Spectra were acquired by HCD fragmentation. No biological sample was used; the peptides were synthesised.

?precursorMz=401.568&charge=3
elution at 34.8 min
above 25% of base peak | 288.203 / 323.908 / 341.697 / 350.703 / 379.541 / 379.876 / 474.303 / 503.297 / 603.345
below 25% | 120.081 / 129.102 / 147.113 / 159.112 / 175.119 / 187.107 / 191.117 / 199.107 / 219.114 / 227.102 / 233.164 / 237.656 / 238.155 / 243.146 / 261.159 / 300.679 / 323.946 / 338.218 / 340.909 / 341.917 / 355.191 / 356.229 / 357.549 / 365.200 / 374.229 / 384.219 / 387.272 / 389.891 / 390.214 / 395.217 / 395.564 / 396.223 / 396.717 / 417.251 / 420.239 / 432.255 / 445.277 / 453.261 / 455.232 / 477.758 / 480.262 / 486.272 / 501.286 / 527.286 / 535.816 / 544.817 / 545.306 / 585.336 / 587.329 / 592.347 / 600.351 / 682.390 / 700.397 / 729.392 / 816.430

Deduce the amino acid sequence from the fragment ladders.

The precursor is at m/z 401.568, its charge is 3+, and its neutral mass is 1201.682 Da.

The y series goes from the C-terminus, and its starting value is water plus a proton (19.018):
y1 175.119: +156.101 = R
y2 288.203: +113.084 = L/I
y3 387.272: +99.069 = V
y4 474.303: +87.031 = S
y5 603.345: +129.042 = E
y6 700.397: +97.052 = P
Going from the last y ion to the whole peptide (MH+): 502.29 = an unassigned stretch

The b ladder begins at 1.007 (a proton) and is read from the N-terminus:
b2 243.146: +242.139 = a gap that could be E + L/I, or K + N
b3 356.229: +113.083 = L/I
b4 503.297: +147.068 = F
b5 600.351: +97.054 = P
b6 729.392: +129.041 = E
b7 816.430: +87.038 = S
Going from the last b ion to the whole peptide (MH+ minus water): 368.25 = an unassigned stretch

The steps fix <242.139>LFPESVLR, where a mass stands for residues that they leave open. Mass does not tell L from I, so L stands for either.

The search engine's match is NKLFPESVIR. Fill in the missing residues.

NK weighs 242.138, for the gap of 242.139.
The peptide's calculated mass is 1201.682 Da.

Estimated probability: 0.99
Peak identities:
474.30 y4
503.30 b4
350.70 y6^2
341.70 y6-H2O^2
288.20 y2
603.35 y5
120.08 F immonium
585.34 y5-H2O
387.27 y3
395.56 p-H2O^3
227.10 internal-PE
300.68 b5^2
356.23 b3
700.40 y6
729.39 b6
237.66 y4^2
486.27 b4-NH3
243.15 b2
175.12 y1
365.20 b6^2
682.39 y6-H2O
600.35 b5
199.11 internal-PE-CO
535.82 y9-H2O^2
261.16 internal-LF
338.22 b3-H2O
233.16 internal-LF-CO
159.11 internal-SV-CO
816.43 b7
187.11 internal-SV